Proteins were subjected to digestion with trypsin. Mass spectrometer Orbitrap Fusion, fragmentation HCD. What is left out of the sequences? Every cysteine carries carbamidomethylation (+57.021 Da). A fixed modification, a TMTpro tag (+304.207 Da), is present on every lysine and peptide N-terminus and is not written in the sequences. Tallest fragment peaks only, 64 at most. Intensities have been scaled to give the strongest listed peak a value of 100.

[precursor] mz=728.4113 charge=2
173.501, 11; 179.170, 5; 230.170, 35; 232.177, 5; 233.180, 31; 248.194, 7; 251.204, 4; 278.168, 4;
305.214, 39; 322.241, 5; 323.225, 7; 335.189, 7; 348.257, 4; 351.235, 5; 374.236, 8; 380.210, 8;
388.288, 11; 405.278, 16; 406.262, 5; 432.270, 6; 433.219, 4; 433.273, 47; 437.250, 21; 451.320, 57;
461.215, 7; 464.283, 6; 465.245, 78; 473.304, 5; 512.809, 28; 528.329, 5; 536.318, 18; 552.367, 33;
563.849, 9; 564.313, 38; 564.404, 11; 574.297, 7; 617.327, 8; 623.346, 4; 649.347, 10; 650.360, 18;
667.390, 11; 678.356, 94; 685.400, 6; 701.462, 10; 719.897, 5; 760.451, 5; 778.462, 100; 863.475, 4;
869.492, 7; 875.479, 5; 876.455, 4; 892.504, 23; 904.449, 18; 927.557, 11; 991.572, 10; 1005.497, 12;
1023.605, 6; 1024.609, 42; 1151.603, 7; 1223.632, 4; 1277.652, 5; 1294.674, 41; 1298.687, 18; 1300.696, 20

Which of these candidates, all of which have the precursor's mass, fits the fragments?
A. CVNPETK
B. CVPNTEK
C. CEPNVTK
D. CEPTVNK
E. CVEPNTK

Choice A, CVNPETK.

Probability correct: 99%
What each peak is: cleaved tag (305.214), a1 (437.250), y1 (451.320), b1 (465.245), a2 (536.318), y2 (552.367), b2 (564.313), a3 (650.360), b3 (678.356), prec-NH3++ (719.897), y4-H2O (760.451), y4 (778.462), y5-NH3 (875.479), a5 (876.455), y5 (892.504), b5 (904.449), y6 (991.572), b6 (1005.497)